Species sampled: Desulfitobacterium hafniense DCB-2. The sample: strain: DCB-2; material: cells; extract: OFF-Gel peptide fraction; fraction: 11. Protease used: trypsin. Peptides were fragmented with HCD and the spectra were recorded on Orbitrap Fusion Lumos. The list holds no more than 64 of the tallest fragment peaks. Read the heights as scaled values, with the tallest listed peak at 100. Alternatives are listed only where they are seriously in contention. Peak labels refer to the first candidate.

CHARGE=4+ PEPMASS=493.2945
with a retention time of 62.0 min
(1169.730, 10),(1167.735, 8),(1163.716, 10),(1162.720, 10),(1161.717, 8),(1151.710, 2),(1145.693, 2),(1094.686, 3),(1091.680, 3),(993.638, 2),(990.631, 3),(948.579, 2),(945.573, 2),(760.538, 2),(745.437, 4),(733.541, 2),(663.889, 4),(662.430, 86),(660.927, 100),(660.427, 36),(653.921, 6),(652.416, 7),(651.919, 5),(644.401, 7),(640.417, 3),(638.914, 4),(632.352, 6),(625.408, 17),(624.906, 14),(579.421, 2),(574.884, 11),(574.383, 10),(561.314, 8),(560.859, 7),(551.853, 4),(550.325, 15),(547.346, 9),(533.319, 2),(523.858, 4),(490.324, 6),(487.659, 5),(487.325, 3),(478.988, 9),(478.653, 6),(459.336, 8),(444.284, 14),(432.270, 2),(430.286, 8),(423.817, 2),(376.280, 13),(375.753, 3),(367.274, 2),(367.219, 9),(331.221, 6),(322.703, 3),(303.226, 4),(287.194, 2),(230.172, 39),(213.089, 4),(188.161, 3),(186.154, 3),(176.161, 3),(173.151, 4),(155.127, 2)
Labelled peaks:
- whole tag, 230.172
- b_5 2+, 550.325
- b_3 2+, 444.284
- y_1, 376.280
- b_5 3+, 367.219
- y_3, 547.346
- y_4, 644.401
- y_2, 490.324
- b_7 2+, 663.889
- y_4 2+, 322.703
- b_2 2+, 375.753
First choice: (tmt)-K(tmt)YHPDINPGNK(tmt)
Match probability: 90%
PTMs: a TMT 6/10/11-plex tag on the N-terminus, a TMT 6/10/11-plex tag on K1 and a TMT 6/10/11-plex tag on K11
Formula: C81[13C]12H147N20[15N]3O23
Precursor error: +6.8 ppm
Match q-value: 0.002
Protein: Chaperone DnaJ domain protein (Dhaf_2533, B8FUE6)
Location: 31-41
Organism: Desulfitobacterium hafniense
Neutral mass: 1969.149 Da
Residues whose order the peaks leave open: K1-Y2, P4-D5, I6-N7